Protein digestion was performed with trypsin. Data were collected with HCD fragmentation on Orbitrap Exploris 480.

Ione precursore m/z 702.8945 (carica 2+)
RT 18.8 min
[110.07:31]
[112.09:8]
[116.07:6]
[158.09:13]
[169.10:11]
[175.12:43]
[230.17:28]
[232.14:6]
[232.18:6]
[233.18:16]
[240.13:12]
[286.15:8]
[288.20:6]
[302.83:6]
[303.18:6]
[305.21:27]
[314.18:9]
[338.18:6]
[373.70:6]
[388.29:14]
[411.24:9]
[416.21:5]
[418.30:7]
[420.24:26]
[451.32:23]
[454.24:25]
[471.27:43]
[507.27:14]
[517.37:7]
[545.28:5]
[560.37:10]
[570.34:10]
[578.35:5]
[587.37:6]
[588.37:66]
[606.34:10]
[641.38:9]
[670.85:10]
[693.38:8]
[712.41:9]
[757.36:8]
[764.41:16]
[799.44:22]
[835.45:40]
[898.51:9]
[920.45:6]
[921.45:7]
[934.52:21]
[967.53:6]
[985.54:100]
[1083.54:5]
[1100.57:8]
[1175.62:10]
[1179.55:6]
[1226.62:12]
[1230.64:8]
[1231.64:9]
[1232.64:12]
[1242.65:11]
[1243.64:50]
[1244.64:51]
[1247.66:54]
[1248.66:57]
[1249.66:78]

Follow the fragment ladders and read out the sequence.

Since the precursor at m/z 702.8945 has charge 2+, its neutral mass is 1403.774 Da.

The y ladder begins at 19.018 (water plus a proton) and is read from the C-terminus:
y1 175.12: +156.10 = R
y2 232.14: +57.02 = G
y3 303.18: +71.04 = A
y5 471.27: +168.09 = tentatively A + P, order unknown
y6 570.34: +99.07 = V
y7 641.38: +71.04 = A
y8 712.41: +71.03 = A
y9 799.44: +87.03 = S
y10 898.51: +99.07 = V
y11 985.54: +87.03 = S
Remainder from the last y ion to MH+: 419.24 = D with the terminal +304.21

Reading the b ions from the N-terminus, with a proton (1.007) as the start:
b1 420.24: +419.23 = D with the terminal +304.21
b2 507.27: +87.03 = S
b3 606.34: +99.07 = V
b4 693.38: +87.04 = S
b5 764.41: +71.03 = A
b6 835.45: +71.04 = A
b7 934.52: +99.07 = V

From these steps alone: [TMTpro]-DSVSAAV[gap 168.09]AGR.

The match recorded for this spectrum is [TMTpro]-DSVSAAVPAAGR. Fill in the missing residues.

168.09: PA, 168.090 by calculation
The whole peptide comes to 1403.769 Da, against 1403.774 measured.

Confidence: 0.99
Matched peaks: 112.09 imm(R-NH3), 158.09 y1-NH3, 175.12 y1, 232.14 y2, 240.13 internal-PAA, 286.15 y3-NH3, 303.18 y3, 305.21 cleaved tag, 420.24 b1, 454.24 y5-NH3, 471.27 y5, 507.27 b2, 570.34 y6, 578.35 a3, 606.34 b3, 641.38 y7, 693.38 b4, 712.41 y8, 764.41 b5, 799.44 y9, 835.45 b6, 898.51 y10, 934.52 b7, 967.53 y11-H2O, 985.54 y11